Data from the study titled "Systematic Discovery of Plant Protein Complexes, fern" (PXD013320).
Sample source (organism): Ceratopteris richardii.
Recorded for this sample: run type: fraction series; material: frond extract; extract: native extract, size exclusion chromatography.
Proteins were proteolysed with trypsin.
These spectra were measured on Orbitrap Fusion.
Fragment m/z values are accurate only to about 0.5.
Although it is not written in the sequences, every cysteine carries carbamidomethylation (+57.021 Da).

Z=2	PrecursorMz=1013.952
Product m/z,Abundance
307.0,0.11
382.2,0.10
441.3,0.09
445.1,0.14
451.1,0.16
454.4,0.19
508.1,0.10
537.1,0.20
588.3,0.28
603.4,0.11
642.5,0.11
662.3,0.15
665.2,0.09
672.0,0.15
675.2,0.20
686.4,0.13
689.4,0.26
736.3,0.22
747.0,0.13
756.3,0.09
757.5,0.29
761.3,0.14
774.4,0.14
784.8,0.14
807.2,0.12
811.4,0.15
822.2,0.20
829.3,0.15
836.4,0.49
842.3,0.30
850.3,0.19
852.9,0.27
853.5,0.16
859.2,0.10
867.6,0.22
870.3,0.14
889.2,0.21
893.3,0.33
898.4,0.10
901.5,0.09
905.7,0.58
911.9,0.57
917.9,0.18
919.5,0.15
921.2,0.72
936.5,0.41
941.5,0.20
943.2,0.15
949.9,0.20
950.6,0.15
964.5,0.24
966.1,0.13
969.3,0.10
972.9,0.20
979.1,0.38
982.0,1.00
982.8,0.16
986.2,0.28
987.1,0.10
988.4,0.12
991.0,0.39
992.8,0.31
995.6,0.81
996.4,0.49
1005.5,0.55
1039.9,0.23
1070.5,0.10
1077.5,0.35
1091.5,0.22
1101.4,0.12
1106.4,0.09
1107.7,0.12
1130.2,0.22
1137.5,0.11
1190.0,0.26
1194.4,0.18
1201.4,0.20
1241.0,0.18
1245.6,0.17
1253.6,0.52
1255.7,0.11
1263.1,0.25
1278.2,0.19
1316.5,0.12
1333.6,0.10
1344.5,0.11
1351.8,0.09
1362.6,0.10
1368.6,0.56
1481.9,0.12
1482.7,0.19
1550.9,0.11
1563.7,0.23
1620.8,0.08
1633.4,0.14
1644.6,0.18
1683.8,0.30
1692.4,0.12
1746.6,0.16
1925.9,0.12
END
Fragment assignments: y5 at 665.2 | y9 at 1106.4 | y10 at 1253.6 | y11 at 1368.6 | y12 at 1481.9 | y16^2 at 921.2 | y17^2 at 964.5 | b8 at 774.4 | b13 at 1362.6 | b15 at 1620.8 | y8-17 at 988.4 | b5-18 at 441.3 | b7-17 at 642.5 | b8-18 at 756.3 | b13-18 at 1344.5
Suggested sequence: VSTGNSLDM(ox)TPQDEEM(ox)IK
Posterior probability: 0.99
Alternatives: -
Modifications: oxidation on M9 and oxidation on M16; Theoretical neutral mass: 2025.8871 Da; Explained intensity: 14%; Backbone bonds with an ion: 8 of 17; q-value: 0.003; Source protein: Nucleoside phosphorylase domain-containing protein (KP509_21G031000, A0A8T2S8M7); Organism: Ceratopteris richardii; Precursor neutral mass: 2025.889 Da